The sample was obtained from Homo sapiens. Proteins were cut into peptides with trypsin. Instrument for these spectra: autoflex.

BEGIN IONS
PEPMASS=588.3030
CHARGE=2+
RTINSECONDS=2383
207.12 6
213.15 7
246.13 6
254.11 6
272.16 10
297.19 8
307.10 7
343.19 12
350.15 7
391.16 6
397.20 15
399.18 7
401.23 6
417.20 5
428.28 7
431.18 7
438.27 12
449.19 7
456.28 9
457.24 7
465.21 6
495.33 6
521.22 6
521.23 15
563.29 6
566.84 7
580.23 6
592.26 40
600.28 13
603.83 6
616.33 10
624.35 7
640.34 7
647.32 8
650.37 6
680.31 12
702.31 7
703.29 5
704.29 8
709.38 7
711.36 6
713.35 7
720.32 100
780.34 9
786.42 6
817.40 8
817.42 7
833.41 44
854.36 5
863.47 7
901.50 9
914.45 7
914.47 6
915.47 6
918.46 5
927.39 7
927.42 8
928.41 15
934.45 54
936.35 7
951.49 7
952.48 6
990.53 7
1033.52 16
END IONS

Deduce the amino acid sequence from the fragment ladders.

Converting the precursor at m/z 588.3030 (2+) to neutral mass gives 1174.591 Da.

y series, read from the C-terminus, starting from water plus a proton (19.018):
y ion 521.23: +502.21 = a gap that this step does not resolve
y ion 592.26: +71.03 = A
y ion 720.32: +128.06 = Q
y ion 833.41: +113.09 = L/I
y ion 934.45: +101.04 = T
y ion 1033.52: +99.07 = V
End of the y ladder to MH+: 142.08 = possibly A + A

With a proton (1.007) as the starting point, the b ladder from the N-terminus reads:
b ion 343.19: +342.18 = a gap consistent with R + W
b ion 456.28: +113.09 = L/I

That gives (142.08 Da)VTLQA(502.21 Da); these steps do not settle the rest. L = Leu or Ile.

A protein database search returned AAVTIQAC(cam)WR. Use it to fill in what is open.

Gap 142.08 -> AA (142.074)
Gap 502.21 -> C(cam)WR (502.211)
Calculated mass 1174.592 Da; observed 1174.591 Da.

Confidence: firm, 99%
Identified fragments: y3 +C(cam)WR (521.23) | y4 +A (592.26) | y5 +Q (720.32) | y6 +I (833.41) | y6++ (417.20) | y7 +T (934.45) | y8 +V (1033.52) | b4 (343.19) | b5 +I (456.28) | y5-NH3 (703.29) | b5-H2O (438.27) | a5 (428.28) | internal AVT (272.16)